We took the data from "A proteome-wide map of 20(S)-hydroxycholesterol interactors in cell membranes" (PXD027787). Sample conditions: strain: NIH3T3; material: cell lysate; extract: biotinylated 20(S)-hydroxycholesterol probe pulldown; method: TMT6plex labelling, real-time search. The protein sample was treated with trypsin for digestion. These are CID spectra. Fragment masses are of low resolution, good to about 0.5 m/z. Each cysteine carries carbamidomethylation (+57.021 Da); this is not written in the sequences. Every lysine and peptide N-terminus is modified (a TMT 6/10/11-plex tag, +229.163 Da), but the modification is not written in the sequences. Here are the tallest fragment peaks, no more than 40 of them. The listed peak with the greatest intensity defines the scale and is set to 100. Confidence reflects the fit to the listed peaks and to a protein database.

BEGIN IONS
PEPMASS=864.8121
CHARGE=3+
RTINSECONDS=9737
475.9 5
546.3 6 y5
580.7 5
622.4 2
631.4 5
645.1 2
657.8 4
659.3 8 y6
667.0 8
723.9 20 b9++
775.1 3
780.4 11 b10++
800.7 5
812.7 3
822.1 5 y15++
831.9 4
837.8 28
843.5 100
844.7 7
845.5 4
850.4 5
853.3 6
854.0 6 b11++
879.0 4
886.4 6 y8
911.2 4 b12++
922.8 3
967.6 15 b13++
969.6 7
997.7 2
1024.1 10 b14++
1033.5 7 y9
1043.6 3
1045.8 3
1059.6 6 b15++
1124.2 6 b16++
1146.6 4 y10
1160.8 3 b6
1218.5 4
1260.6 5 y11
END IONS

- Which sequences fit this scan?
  {"EKFSPLTANLM[Oxidation]NLLAENGR": "confident"}

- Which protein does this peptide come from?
  ATP synthase peripheral stalk subunit OSCP, mitochondrial (Atp5po, Q9DB20), residues 99 to 117.

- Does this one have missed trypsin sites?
  1 found, after K2.

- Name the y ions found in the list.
  y5, y6, y8, y9, y10, y11 and y15.